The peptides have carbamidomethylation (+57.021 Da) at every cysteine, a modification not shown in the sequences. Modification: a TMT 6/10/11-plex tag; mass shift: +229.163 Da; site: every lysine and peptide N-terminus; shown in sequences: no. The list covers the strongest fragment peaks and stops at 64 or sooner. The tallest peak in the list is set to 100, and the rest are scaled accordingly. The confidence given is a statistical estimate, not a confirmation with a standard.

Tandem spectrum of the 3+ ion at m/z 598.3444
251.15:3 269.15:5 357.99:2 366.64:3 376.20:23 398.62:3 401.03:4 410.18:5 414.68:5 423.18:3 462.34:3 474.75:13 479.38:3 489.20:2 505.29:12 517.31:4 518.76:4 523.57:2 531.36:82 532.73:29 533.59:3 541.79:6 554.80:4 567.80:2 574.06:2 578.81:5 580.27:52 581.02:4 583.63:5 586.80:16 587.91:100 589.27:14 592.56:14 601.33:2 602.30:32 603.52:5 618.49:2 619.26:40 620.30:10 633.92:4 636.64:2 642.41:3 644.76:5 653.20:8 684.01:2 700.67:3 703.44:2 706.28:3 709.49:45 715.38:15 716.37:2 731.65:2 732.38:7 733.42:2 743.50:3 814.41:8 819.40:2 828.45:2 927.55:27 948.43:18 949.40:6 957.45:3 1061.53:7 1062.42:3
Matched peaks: 376.20 = y1 | 505.29 = y2 | 619.26 = y3 | 732.38 = y4 | 423.18 = y5++ | 706.28 = b4 | 819.40 = b5 | 410.18 = b5++ | 948.43 = b6 | 474.75 = b6++ | 1061.53 = b7 | 531.36 = b7++ | 587.91 = b8++ | 644.76 = b9++ | 709.49 = b10++ | 601.33 = y3-H2O | 602.30 = y3-NH3 | 715.38 = y4-NH3 | 592.56 = precursor-H2O+++ | 620.30 = y3 13C | 716.37 = y4-NH3 13C | 733.42 = y4 13C | 949.40 = b6 13C | 1062.42 = b7 13C
Likeliest peptide: VEM(+15.99)TLEILNEK
ID confidence: 99%
Formula: C73[13C]8H139N15[15N]2O25S | Theoretical neutral mass: 1792.0058 Da | Error: +3.1 ppm | Bond coverage: 7 of 10 | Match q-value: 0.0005 | Species: Homo sapiens | Precursor neutral mass: 1792.011 Da

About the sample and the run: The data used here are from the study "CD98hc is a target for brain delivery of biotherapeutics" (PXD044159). Taxon: Homo sapiens. Proteolysis was carried out with trypsin. Spectra from Orbitrap Fusion, fragmentation method CID. Fragment m/z values are accurate only to about 0.5.